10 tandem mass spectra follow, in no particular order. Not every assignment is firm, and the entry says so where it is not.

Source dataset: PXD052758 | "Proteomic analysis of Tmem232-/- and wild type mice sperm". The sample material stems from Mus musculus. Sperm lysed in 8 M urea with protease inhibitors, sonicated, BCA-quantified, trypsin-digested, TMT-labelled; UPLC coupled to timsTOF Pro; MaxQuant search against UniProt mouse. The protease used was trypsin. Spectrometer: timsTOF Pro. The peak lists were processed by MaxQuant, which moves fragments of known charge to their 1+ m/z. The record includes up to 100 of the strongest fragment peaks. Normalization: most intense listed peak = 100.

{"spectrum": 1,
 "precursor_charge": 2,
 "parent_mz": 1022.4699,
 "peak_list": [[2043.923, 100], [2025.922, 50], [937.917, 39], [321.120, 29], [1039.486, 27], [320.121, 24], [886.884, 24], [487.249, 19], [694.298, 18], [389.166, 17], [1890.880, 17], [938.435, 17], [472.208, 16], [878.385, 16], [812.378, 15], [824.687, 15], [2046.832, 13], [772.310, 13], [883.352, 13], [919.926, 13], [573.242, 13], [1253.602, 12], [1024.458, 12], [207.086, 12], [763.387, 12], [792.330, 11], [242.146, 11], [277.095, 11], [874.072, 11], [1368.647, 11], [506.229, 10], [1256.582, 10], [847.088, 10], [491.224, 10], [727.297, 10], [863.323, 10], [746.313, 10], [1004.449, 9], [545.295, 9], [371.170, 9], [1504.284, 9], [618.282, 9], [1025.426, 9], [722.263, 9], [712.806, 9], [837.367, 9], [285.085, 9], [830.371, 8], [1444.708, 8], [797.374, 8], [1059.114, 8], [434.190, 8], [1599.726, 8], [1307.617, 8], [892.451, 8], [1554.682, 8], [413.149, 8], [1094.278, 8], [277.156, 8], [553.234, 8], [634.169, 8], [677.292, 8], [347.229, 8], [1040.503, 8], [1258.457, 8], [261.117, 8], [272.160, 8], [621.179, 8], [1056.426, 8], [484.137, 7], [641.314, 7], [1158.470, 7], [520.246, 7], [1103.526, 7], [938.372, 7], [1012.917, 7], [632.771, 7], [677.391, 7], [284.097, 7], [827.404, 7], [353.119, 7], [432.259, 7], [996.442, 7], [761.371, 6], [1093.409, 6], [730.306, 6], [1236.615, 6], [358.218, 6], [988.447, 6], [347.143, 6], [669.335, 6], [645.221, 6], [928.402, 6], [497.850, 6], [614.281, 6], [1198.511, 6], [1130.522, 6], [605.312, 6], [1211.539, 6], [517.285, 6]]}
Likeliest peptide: GITW(diox)GEDTLM(ox)EYLENPK, about even
Identified fragments: 272.160 -> b3; 487.249 -> y4; 520.246 -> y8++; 763.387 -> y6; 878.385 -> y14-NH3++; 886.884 -> y14++; 892.451 -> y7; 928.402 -> y15-H2O++; 1039.486 -> y8; 1253.602 -> y10; 1368.647 -> y11; 1554.682 -> y13; 2043.923 -> precursor

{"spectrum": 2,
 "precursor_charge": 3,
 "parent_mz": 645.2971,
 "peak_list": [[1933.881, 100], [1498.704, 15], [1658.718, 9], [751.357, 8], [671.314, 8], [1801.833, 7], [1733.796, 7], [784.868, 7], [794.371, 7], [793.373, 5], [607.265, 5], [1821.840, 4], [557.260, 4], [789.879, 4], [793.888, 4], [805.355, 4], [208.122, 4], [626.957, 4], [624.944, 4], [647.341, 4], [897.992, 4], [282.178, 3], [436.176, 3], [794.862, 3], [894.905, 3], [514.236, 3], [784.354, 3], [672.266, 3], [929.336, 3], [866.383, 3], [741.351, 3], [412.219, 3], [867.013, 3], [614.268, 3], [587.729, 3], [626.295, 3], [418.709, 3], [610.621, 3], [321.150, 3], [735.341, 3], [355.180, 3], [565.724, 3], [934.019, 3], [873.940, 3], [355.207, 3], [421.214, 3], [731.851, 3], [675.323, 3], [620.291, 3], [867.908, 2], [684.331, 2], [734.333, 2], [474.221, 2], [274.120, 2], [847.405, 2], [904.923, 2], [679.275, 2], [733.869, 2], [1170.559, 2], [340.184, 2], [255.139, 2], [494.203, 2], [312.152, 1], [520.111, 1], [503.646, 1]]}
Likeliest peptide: none found

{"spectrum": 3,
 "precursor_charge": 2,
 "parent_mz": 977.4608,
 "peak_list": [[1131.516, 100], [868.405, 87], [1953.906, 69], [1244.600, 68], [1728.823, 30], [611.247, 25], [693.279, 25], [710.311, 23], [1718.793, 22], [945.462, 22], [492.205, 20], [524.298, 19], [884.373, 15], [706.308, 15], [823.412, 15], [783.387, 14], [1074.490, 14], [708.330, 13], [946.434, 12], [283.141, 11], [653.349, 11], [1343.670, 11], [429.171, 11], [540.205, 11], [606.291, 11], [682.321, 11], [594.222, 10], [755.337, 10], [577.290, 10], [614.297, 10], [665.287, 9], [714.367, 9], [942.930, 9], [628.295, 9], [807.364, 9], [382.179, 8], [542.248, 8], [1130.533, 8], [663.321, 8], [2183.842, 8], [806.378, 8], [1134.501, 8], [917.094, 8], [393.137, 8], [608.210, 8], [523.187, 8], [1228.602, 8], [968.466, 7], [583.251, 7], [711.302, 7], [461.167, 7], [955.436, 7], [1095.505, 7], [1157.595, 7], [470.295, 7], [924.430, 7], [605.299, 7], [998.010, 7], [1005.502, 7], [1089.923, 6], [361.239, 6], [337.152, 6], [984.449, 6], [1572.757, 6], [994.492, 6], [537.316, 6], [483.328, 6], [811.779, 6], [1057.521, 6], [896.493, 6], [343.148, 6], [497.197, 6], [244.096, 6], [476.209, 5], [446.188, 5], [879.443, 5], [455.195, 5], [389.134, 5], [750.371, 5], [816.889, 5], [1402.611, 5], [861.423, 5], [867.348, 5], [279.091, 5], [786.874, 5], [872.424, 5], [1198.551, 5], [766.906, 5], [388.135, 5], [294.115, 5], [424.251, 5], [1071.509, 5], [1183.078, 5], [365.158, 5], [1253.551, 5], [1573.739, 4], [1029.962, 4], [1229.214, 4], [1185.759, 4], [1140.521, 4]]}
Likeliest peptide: AFYN(deam)NVLGEYEEYITK, highly likely; else AFYNN(deam)VLGEYEEYITK, less likely
The site of the modification is ambiguous.
Molecular formula: C91H128N18O30; Protein's organism: Mus musculus
Identified fragments, taking the likeliest candidate: 361.239 -> y3; 382.179 -> b3; 393.137 -> internal-YN(deam)N; 492.205 -> internal-YN(deam)NV; 497.197 -> b4; 524.298 -> y4; 540.205 -> internal-FYN(deam)N; 583.251 -> a5; 594.222 -> b5-NH3; 611.247 -> b5; 614.297 -> y10-NH3++; 653.349 -> y5; 682.321 -> a6; 693.279 -> b6-NH3; 710.311 -> b6; 786.874 -> y13++; 806.378 -> b7-NH3; 823.412 -> b7; 868.405 -> y14++; 945.462 -> y7; 968.466 -> precursor-H2O++; 1074.490 -> y8; 1131.516 -> y9; 1244.600 -> y10; 1343.670 -> y11; 1572.757 -> y13; 1718.793 -> y14-NH3; 1953.906 -> precursor

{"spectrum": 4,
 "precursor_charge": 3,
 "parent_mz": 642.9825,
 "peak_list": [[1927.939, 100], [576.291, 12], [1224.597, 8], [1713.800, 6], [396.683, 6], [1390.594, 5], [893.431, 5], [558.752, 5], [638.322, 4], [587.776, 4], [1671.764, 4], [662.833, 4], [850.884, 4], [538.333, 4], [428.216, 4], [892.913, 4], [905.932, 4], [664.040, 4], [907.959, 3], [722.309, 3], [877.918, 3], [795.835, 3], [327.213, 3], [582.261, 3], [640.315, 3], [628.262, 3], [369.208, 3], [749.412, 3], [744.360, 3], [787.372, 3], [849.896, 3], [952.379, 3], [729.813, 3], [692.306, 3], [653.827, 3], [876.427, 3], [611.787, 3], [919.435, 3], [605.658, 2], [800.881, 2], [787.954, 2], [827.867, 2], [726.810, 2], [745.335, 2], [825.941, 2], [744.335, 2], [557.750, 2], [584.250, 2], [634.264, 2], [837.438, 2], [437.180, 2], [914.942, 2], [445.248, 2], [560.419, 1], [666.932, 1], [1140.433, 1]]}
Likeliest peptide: VLNLPTDLFNSVMNVGR with a calcium ion in place of two protons (+37.947 Da); the site is not settled, about even
Identified fragments: 428.216 -> y4-NH3; 445.248 -> y4; 576.291 -> y5; 744.335 -> y13++; 800.881 -> y14++; 876.427 -> y8; 905.932 -> y16-NH3++; 1390.594 -> y12

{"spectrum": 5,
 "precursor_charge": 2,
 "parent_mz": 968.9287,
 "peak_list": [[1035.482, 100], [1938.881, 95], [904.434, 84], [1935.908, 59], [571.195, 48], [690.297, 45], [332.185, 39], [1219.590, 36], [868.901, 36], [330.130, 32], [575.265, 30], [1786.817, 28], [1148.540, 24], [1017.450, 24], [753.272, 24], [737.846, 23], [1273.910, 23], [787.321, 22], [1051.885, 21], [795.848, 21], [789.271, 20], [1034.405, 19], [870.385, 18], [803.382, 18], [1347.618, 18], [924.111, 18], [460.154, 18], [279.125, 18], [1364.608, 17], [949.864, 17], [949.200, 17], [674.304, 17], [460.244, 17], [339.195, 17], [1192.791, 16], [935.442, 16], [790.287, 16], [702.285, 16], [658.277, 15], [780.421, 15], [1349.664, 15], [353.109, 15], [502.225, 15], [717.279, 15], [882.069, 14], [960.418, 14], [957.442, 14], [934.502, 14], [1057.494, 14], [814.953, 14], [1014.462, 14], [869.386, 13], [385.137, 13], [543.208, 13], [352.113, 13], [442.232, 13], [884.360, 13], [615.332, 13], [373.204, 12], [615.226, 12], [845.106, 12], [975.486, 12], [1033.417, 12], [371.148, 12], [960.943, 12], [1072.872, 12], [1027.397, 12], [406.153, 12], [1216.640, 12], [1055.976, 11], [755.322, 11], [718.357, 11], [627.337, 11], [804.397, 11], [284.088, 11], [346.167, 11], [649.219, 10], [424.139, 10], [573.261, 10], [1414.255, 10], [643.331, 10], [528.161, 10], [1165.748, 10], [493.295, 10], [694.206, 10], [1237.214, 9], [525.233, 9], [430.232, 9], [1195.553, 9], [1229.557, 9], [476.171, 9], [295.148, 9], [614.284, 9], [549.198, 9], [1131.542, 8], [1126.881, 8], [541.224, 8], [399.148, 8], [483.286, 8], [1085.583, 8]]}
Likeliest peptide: AEEN(deam)GSEALMTLDDQANK, highly likely
Molecular formula: C77H125N21O35S; Protein's organism: Mus musculus
Identified fragments: 330.130 -> b3; 332.185 -> y3; 460.244 -> y4; 571.195 -> b6-H2O; 575.265 -> y5; 690.297 -> y6; 737.846 -> y14-H2O++; 789.271 -> b8; 795.848 -> y15-NH3++; 803.382 -> y7; 868.901 -> y16++; 884.360 -> b9-H2O; 904.434 -> y8; 960.418 -> precursor-NH3++; 1017.450 -> y9-H2O; 1033.417 -> b10; 1035.482 -> y9; 1131.542 -> y10-NH3; 1148.540 -> y10; 1219.590 -> y11; 1229.557 -> b12-H2O

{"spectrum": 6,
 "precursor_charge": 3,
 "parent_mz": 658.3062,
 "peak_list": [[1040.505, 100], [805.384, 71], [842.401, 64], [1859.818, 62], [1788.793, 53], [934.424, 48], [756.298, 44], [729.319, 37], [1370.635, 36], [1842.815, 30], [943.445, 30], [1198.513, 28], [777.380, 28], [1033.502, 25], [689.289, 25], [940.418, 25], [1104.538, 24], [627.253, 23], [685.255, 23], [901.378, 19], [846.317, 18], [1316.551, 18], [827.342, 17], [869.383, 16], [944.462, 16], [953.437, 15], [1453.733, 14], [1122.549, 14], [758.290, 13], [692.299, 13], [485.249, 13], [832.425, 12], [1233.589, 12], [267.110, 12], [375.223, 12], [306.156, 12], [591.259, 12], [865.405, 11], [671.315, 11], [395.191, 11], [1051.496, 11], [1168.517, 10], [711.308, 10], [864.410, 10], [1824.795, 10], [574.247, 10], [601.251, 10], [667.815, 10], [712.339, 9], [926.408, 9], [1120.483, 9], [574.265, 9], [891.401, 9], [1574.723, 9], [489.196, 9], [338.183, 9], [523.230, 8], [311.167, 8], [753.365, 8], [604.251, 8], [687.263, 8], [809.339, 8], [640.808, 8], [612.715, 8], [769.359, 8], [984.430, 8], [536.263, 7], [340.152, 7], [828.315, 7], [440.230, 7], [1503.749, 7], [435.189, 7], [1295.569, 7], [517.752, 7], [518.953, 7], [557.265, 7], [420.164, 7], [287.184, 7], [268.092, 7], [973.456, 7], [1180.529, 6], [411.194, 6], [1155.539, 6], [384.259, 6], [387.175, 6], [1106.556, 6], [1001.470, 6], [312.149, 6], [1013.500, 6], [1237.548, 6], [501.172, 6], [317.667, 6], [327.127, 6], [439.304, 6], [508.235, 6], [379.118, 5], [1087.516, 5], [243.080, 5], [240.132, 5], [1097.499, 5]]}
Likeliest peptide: IASEMAHEAVELTS(-h2o)SEMR, less likely; else IASEMAHEAVELTSS(-h2o)EMR, less likely; else IASEMAHEAVELTSSE(-h2o)MR, less likely; else IASEMAHEAVELT(-h2o)SSEMR, less likely
The site of the modification is ambiguous.
Identified fragments, taking the likeliest candidate: 306.156 -> y2; 435.189 -> b8++; 591.259 -> y5; 692.299 -> y6; 712.339 -> y13-H2O++; 805.384 -> y7; 869.383 -> b8; 934.424 -> y8; 940.418 -> b9; 1033.502 -> y9; 1087.516 -> y10-NH3; 1104.538 -> y10; 1168.517 -> b11; 1233.589 -> y11; 1370.635 -> y12; 1788.793 -> y16; 1842.815 -> y17-NH3; 1859.818 -> y17

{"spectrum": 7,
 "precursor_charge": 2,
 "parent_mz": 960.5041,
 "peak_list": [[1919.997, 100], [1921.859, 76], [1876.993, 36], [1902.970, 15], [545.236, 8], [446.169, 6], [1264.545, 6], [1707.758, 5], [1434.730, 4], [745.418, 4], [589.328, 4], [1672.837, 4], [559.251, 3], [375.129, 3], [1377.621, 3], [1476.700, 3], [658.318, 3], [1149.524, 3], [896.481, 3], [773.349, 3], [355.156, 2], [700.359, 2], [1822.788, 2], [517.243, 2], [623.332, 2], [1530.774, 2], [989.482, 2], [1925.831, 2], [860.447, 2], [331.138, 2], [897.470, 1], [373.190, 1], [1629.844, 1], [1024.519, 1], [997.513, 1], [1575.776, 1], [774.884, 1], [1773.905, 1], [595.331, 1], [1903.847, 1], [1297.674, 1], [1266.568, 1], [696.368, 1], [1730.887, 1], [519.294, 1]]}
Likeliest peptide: VC(cam)LLHEK(carb)TPVSEHVTK, less likely
Identified fragments: 373.190 -> b3; 623.332 -> b5; 700.359 -> y6; 896.481 -> y8; 1024.519 -> b8; 1297.674 -> y11; 1434.730 -> y12; 1530.774 -> y13-NH3; 1672.837 -> b14; 1773.905 -> b15; 1919.997 -> precursor

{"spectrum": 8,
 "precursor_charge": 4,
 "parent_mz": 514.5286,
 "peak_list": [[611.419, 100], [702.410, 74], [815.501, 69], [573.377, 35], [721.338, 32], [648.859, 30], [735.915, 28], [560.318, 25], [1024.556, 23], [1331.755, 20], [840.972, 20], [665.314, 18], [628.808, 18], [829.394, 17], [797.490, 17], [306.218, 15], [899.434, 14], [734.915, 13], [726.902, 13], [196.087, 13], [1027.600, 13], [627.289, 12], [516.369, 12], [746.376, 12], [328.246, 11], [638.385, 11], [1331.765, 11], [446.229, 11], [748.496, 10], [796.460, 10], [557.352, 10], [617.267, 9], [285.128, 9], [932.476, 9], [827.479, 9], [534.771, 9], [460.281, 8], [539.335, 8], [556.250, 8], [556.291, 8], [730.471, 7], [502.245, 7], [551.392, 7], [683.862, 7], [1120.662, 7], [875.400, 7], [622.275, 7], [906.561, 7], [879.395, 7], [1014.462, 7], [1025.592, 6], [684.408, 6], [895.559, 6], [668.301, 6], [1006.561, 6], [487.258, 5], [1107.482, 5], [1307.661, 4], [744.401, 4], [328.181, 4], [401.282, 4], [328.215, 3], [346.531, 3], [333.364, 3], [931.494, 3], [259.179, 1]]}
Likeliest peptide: FNDPIHGHIEFHPLLIR, highly likely
Molecular formula: C97H143N27O23; Protein's organism: Mus musculus; Specificity: one end was not made by the enzyme
Identified fragments: 306.218 -> y5++; 401.282 -> y3; 560.318 -> y14+++; 611.419 -> y5; 734.915 -> y12++; 748.496 -> y6; 895.559 -> y7; 932.476 -> b16-NH3++; 1014.462 -> b9-NH3; 1120.662 -> y9-NH3; 1331.755 -> y11

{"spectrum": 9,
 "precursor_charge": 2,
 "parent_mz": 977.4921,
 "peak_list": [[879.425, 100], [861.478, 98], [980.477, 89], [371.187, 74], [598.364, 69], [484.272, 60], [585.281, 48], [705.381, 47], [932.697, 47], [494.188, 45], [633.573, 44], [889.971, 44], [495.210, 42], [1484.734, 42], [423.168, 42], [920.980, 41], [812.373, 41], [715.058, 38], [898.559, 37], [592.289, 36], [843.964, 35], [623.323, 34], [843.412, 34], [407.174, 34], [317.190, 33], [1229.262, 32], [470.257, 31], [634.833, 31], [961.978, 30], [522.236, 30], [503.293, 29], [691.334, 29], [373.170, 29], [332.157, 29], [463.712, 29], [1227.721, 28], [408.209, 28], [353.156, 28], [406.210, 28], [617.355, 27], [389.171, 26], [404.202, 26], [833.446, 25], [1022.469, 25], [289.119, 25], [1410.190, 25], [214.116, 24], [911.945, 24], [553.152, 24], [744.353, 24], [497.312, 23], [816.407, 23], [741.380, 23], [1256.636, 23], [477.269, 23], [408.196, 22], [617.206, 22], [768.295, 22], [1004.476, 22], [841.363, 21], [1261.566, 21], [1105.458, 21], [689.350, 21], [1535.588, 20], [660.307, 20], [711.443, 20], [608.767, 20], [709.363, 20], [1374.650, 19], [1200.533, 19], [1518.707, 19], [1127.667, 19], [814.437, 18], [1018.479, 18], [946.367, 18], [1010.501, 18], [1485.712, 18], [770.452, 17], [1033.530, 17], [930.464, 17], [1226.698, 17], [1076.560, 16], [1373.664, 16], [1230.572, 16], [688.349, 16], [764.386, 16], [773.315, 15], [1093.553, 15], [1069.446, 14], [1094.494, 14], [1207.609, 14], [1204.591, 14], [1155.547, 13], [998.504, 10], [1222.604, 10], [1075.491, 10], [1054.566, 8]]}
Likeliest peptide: LQEVLDYLTN(deam)SASLQMK, almost certain
Molecular formula: C85H140N20O30S; Protein's organism: Mus musculus
Identified fragments: 371.187 -> b3; 406.210 -> y3; 470.257 -> b4; 764.386 -> y7; 843.412 -> b7-H2O; 879.425 -> y8; 911.945 -> y16-H2O++; 980.477 -> y9; 1093.553 -> y10; 1256.636 -> y11; 1484.734 -> y13

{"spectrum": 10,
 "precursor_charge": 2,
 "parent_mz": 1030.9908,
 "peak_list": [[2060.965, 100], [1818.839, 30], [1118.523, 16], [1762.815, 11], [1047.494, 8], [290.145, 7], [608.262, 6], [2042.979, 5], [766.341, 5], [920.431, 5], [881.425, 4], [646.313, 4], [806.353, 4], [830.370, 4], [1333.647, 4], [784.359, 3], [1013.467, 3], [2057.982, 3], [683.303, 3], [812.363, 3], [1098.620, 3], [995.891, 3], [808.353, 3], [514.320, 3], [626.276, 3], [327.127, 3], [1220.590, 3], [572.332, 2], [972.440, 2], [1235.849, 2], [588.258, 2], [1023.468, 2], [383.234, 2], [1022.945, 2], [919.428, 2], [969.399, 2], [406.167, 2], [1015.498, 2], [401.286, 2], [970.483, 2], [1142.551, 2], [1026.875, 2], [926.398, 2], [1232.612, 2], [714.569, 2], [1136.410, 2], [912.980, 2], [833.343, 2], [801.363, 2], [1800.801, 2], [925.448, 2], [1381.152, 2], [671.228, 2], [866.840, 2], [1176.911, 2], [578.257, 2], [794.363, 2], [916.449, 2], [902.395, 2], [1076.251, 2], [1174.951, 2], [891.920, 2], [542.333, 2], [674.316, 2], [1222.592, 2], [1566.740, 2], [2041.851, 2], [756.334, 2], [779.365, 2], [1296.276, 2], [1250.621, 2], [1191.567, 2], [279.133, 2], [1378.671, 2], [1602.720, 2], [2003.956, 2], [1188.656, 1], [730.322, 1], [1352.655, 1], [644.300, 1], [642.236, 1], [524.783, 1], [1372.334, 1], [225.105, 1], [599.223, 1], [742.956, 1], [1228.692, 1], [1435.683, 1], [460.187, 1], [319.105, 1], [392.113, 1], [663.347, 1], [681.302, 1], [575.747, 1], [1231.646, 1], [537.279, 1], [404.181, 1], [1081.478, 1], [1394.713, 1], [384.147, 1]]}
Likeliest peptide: EIGPNDGFLAQLC(cam)Q(deam)LNDR, about even; else EIGPNDGFLAQLC(cam)QLN(deam)DR, about even
The site of the modification is ambiguous.
Protein's organism: Mus musculus
Identified fragments, taking the likeliest candidate: 290.145 -> y2; 327.127 -> internal-PND; 384.147 -> internal-GPND; 404.181 -> y3; 608.262 -> b6-H2O; 626.276 -> b6; 644.300 -> internal-PNDGFL; 646.313 -> y5; 683.303 -> b7; 806.353 -> y6; 812.363 -> b8-H2O; 830.370 -> b8; 881.425 -> y15++; 902.395 -> y7-NH3; 919.428 -> y7; 925.448 -> b9-H2O; 1047.494 -> y8; 1118.523 -> y9; 1142.551 -> b11; 1378.671 -> y11; 1435.683 -> y12; 1800.801 -> y16-H2O; 1818.839 -> y16; 2060.965 -> precursor